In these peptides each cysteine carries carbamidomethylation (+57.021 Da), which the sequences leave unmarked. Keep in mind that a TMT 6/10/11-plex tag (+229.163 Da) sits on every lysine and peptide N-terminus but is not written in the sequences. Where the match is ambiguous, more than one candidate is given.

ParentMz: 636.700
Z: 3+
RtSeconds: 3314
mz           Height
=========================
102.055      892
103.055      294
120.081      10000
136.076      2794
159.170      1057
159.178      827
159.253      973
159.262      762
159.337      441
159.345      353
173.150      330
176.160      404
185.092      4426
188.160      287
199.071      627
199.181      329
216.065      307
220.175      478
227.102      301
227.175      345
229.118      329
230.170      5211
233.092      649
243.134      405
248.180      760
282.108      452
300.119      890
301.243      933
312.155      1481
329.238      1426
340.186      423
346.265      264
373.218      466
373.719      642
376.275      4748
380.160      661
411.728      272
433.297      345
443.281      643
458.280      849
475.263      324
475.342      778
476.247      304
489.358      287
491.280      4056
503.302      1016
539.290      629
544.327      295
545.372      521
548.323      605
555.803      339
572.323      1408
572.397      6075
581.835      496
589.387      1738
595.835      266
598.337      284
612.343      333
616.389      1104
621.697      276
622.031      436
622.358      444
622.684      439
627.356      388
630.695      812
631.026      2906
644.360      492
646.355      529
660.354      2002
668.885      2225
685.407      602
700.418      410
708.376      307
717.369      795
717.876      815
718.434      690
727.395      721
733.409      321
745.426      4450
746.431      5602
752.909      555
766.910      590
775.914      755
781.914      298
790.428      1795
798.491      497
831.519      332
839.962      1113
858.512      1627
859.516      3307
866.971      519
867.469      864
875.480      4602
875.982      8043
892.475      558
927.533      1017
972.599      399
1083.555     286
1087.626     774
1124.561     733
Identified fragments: none
Peptide: no peptide assigned
Precursor neutral mass: 1907.078 Da

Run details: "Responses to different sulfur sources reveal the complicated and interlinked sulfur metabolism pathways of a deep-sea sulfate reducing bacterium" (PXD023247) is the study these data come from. The sample material stems from Oceanidesulfovibrio marinus. Conditions of this sample: run type: fraction series; strain: CS1; material: cells. The digesting enzyme was trypsin. The instrument in this experiment was Q Exactive Plus; ions were fragmented by HCD.